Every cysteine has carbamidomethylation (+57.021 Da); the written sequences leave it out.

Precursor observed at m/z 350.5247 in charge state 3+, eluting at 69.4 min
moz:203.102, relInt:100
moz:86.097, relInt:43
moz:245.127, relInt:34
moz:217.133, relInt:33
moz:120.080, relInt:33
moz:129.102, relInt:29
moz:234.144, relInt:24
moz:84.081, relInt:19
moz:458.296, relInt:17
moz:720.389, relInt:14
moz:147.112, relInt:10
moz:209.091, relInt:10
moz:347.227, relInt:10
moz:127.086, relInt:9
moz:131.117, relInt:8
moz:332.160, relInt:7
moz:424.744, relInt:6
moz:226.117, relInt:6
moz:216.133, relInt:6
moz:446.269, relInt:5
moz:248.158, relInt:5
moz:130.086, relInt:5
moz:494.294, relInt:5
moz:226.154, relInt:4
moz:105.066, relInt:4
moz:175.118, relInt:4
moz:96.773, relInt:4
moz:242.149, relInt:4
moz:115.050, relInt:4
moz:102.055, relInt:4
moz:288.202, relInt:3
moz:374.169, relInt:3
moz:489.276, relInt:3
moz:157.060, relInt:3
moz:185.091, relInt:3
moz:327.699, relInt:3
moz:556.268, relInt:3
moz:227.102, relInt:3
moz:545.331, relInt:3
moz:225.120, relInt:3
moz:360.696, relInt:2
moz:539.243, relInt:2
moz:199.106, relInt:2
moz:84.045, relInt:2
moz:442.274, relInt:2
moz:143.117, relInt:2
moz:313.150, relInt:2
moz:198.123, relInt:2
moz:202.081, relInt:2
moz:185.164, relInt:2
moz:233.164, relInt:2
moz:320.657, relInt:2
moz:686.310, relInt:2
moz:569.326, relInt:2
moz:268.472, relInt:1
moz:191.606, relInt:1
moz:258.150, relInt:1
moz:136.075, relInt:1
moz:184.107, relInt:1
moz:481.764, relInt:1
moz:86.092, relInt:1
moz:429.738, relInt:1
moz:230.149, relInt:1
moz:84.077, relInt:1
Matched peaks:
  147.112 y(1)
  234.144 y(2)
  347.227 y(3)
  494.294 y(4)
  720.389 y(6)
  360.696 y(6)(2+)
  424.744 y(7)(2+)
  481.764 y(8)(2+)
  202.081 b(2)
  556.268 b(5)
  129.102 y(1)-H2O
  130.086 y(1)-NH3
  216.133 y(2)-H2O
  313.150 b(3)-NH3
  539.243 b(5)-NH3
  686.310 b(6)-NH3
  374.169 internal PEF
  84.045 immonium E-H2O
  84.081 immonium K-NH3
  86.097 immonium L/I
  102.055 immonium E
  120.080 immonium F
Peptide call: SNKPEFISK
Est. probability: 99%
Modifications: none | Backbone bonds with an ion: 7 of 8 | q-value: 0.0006 | Measured neutral mass: 1048.552 Da | Order not fixed by the main ion series: P4-E5

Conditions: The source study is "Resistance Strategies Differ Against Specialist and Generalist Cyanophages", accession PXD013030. Sample conditions: organism: Synechococcus; treatment: cyanophage infection. Protease: trypsin. Mass spectrometer: Q Exactive. Fragmentation method: HCD.